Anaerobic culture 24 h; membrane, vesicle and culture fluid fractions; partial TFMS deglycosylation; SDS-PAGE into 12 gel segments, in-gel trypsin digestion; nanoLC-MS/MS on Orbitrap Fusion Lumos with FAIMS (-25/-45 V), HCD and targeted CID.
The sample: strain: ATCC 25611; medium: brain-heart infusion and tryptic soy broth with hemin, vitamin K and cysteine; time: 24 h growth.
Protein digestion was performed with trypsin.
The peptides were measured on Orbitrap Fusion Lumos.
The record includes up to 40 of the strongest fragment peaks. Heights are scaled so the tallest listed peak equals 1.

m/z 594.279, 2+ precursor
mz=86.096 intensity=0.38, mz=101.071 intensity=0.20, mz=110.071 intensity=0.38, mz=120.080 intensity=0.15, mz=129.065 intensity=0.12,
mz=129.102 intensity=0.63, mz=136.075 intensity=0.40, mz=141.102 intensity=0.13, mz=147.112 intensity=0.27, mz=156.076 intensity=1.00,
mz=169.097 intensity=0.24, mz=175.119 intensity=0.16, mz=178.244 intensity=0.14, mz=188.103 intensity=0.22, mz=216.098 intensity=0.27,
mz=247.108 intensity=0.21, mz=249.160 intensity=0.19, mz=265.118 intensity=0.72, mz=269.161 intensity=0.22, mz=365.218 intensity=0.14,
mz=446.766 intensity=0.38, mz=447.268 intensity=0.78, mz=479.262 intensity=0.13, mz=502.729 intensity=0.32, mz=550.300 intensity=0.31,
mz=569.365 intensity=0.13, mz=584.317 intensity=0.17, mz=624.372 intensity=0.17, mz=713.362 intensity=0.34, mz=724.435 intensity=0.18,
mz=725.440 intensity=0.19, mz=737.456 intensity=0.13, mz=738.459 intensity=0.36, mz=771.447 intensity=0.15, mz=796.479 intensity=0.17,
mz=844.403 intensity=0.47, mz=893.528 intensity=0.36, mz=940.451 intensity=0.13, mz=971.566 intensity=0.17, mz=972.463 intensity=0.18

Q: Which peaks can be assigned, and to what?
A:
- y1-H2O, 129.102
- y7, 844.403
- immonium Y, 136.075
- y6, 713.362
- y5, 550.300
- b2, 216.098
- y1, 147.112
- a2, 188.103
- immonium Q, 101.071
- y8, 972.463
- immonium F, 120.080
- y3, 365.218
- y4, 479.262

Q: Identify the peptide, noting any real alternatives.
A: NTQMYANFAK, 0.99